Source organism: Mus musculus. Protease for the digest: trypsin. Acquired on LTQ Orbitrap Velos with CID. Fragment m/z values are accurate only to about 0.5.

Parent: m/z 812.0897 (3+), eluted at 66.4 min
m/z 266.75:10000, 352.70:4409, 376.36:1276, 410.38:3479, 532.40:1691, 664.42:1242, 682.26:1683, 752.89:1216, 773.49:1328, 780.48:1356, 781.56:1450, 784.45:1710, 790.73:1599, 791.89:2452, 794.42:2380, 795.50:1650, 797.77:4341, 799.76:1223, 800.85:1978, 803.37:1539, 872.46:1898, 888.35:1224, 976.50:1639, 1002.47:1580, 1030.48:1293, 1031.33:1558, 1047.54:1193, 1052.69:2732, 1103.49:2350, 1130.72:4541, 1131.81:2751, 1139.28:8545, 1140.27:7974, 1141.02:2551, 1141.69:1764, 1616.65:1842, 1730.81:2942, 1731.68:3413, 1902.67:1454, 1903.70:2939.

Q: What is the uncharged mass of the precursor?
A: M = (m/z − 1.00728) × 3 = 2433.247 Da.

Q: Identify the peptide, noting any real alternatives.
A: [+229.1629]-TTC[+125.0477]IVTNNWLDDGDK[+229.1629]R
Match probability: 99%

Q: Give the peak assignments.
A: 532.40 -> y2 | 266.75 -> y2++ | 352.70 -> y4++ | 410.38 -> y5++ | 1047.54 -> y7 | 888.35 -> y13++ | 1002.47 -> y14++ | 1052.69 -> y15++ | 773.49 -> b4 | 872.46 -> b5 | 1730.81 -> b12 | 1902.67 -> b14 | 1130.72 -> b15++ | 1030.48 -> y7-NH3 | 1731.68 -> b12 isotope

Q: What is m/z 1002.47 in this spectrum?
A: The annotation at m/z 1002.47 is y14++, which stands for the last 14 residues (CIVTNNWLDDGDKR), charge 2+.

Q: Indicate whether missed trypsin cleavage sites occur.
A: Count: 1. Location: after K15.

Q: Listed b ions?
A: b4, b5, b12, b14 and b15.